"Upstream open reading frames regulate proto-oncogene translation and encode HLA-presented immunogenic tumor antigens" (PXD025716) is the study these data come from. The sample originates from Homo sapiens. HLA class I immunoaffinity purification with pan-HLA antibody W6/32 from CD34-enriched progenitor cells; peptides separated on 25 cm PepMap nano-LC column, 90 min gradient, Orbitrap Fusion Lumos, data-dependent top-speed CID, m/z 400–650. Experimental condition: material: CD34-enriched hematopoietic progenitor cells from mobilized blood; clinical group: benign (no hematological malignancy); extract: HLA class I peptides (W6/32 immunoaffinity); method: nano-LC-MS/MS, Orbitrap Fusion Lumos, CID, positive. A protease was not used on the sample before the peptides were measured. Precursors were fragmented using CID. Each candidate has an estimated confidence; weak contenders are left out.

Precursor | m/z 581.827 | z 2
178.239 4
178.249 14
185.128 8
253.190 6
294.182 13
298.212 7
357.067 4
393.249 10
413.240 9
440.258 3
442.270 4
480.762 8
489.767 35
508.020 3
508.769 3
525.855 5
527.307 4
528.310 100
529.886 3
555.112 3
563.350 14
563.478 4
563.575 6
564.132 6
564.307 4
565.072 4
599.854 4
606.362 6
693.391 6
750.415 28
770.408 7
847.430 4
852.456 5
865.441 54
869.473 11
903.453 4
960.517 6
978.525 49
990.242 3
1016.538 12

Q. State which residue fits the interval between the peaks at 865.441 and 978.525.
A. The peaks are 113.084 apart, matching leucine or isoleucine (L/I) with residue mass 113.084.

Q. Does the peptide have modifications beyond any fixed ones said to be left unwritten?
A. No.

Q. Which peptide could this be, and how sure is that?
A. ALLDGSNVVFK
Probability: 0.99

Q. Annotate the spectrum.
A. 294.18: y2, 393.25: y3, 606.36: y5, 693.39: y6, 750.42: y7, 865.44: y8, 978.53: y9, 489.77: y9²⁺, 185.13: b2, 298.21: b3, 413.24: b4, 770.41: b8, 869.47: b9, 1016.54: b10, 847.43: y8-H2O, 960.52: y9-H2O, 480.76: y9-H2O²⁺

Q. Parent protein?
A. Prefoldin subunit 6 (PFDN6, O15212), residues 48 to 58.

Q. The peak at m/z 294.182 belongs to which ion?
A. Assignment for m/z 294.182: y2, i.e. the last 2 residues (FK), charge 1+.

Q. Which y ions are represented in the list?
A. y2, y3, y5, y6, y7, y8 and y9.

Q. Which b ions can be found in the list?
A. b2, b3, b4, b8, b9 and b10.